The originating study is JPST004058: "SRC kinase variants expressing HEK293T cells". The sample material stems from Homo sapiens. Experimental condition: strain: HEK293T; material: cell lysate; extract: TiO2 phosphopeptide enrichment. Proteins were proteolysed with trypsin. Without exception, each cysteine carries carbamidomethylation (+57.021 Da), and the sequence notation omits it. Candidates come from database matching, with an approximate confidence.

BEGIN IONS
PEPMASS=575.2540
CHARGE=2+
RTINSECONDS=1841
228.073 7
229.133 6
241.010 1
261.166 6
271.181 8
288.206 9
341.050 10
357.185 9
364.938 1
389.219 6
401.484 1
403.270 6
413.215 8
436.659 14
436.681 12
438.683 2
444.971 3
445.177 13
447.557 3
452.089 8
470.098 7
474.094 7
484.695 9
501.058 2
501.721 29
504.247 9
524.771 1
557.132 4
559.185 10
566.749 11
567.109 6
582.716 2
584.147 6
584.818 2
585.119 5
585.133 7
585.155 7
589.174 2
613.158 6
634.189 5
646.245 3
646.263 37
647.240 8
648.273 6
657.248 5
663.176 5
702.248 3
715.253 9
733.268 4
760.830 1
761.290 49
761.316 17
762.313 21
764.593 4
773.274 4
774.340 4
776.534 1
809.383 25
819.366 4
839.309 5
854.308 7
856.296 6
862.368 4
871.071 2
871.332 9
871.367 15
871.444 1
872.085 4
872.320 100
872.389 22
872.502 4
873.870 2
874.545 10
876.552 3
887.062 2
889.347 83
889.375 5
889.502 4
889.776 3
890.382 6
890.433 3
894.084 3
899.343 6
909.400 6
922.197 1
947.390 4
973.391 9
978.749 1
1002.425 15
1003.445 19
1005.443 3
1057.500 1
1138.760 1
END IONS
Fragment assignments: y2 +IR at 288.206; y4 +Y[Phospho]D at 646.263; y5 +D at 761.290; y6 +Q at 889.347; y6++ at 445.177; y7 +L at 1002.425; y7++ at 501.721; b3 +FLQ at 389.219; b4 +D at 504.247; y2-NH3 at 271.181; y6-H2O at 871.332; y6-NH3 at 872.320; y6-NH3++ at 436.659; int(DY[Phospho]D) at 474.094
Top hit: FLQDY[Phospho]DIR
Confidence: 99%
Formula: C49H73N12O18P
Monoisotopic mass: 1148.4903 Da
Mass error: +2.7 ppm
Matched intensity: 46%
Bond coverage: 5 of 7
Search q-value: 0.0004
From protein: Calmodulin-regulated spectrin-associated protein 2 (CAMSAP2, Q08AD1)
Stretches of unproven order: Y5-D6, I7-R8